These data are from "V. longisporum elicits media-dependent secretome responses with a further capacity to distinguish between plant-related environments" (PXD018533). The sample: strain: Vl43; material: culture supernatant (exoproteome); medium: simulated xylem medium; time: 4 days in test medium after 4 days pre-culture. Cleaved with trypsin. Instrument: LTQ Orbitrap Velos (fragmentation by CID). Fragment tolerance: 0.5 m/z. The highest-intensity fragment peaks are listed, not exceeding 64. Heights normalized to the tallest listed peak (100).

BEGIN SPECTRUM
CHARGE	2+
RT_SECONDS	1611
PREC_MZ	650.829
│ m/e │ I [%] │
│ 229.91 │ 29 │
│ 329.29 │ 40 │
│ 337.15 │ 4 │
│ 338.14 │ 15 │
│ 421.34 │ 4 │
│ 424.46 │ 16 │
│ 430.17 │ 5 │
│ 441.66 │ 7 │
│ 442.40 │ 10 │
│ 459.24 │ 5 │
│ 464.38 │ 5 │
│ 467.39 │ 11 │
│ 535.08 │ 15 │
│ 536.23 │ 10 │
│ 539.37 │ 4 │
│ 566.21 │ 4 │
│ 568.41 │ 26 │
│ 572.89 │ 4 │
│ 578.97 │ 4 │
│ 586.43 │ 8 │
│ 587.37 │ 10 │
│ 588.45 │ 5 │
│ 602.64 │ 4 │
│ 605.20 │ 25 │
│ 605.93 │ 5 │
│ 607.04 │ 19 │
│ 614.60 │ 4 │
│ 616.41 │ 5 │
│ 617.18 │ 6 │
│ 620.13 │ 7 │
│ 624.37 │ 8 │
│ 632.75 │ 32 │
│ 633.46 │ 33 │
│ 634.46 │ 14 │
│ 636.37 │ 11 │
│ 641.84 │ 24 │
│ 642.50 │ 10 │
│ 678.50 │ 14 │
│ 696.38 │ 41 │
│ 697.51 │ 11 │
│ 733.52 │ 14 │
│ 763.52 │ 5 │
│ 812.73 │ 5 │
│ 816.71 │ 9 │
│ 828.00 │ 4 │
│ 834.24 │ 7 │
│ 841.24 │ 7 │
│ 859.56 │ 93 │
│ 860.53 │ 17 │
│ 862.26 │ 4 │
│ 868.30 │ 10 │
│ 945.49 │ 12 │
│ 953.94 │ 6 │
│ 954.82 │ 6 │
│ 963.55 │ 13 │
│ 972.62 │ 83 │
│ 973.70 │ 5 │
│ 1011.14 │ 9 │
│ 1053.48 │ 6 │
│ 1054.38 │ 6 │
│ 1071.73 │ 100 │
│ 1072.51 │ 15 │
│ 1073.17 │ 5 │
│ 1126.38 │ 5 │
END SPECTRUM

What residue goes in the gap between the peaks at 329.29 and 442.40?
A difference of 113.11 is observed; it matches leucine or isoleucine (L/I), residue mass 113.08.

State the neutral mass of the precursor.
1299.643 Da, i.e. (m/z − 1.00728) × 2.

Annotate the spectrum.
338.14 (y2 +YR), 467.39 (y3 +E), 568.41 (y4 +T), 696.38 (y5 +Q), 859.56 (y6 +Y), 972.62 (y7 +L), 1071.73 (y8 +V), 329.29 (b3 +TQV), 442.40 (b4 +L), 605.20 (b5 +Y), 733.52 (b6 +Q), 963.55 (b8 +TE), 678.50 (y5-H2O), 424.46 (b4-H2O), 587.37 (b5-H2O), 945.49 (b8-H2O), 641.84 (p-H2O 2+), 697.51 (y5 13C), 860.53 (y6 13C), 973.70 (y7 13C)

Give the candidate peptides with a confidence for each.
1. TQVLYQTEYR, 99%

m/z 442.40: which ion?
The peak at m/z 442.40 comes from b4, that is, the first 4 residues (TQVL), charge 1+.

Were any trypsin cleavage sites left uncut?
The peptide contains none.